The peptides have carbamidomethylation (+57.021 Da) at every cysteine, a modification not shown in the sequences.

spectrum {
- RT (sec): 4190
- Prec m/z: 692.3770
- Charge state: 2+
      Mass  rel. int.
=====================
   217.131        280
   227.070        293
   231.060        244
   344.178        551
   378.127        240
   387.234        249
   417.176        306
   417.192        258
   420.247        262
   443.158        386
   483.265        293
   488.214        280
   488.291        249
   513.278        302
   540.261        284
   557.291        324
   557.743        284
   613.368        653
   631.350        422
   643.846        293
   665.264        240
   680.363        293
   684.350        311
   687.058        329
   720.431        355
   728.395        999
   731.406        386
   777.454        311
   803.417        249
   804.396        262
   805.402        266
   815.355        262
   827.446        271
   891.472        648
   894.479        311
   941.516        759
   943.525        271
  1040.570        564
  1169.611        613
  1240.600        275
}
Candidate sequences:
* TIEVNVDPDLLR (confidence 99%)
Modified residues: none | Calculated mass: 1382.7405 Da | Explained intensity: 33% | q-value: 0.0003 | Observed mass: 1382.739 Da | Residues whose order the peaks leave open: T1-I2, P8-R12
Labelled peaks: {"344.178": "b3", "540.261": "b5-NH3", "557.291": "b5", "613.368": "y5", "728.395": "y6", "941.516": "y8", "1040.570": "y9", "1169.611": "y10"}

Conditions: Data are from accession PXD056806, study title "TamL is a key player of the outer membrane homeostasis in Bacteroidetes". The sample derives from Flavobacterium johnsoniae. Sample details: medium: CYE medium. The digesting enzyme was trypsin. The mass spectrometer was timsTOF Pro.